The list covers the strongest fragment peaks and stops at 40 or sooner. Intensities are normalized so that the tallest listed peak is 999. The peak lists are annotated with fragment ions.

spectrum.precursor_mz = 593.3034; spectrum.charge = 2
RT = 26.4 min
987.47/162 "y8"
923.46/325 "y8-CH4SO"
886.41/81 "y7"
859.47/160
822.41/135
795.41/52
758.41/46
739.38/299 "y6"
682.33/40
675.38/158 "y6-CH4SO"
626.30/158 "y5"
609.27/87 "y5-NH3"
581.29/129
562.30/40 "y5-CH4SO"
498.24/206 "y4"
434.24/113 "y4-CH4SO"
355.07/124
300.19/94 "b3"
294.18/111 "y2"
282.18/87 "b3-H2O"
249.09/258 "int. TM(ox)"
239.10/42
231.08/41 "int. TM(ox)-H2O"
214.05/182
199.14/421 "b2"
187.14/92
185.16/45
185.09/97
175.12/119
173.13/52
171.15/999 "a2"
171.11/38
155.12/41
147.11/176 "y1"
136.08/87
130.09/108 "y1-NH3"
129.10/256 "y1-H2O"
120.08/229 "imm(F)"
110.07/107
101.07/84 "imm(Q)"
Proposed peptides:
1. VVTM(ox)LQGM(ox)FK, probability 99%
Calculated mass: 1184.5934 Da
Error: -0.9 ppm
Neutral mass: 1184.592 Da
Order taken from the database: G7-M8

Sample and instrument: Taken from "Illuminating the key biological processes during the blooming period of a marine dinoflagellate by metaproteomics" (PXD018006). This one is from Prorocentrum donghaiense. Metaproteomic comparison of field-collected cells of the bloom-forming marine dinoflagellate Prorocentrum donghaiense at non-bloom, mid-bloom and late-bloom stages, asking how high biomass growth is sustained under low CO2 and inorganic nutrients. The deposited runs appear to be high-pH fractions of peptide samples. The protease here was trypsin. Fragment spectra were generated by HCD and measured on Q Exactive HF.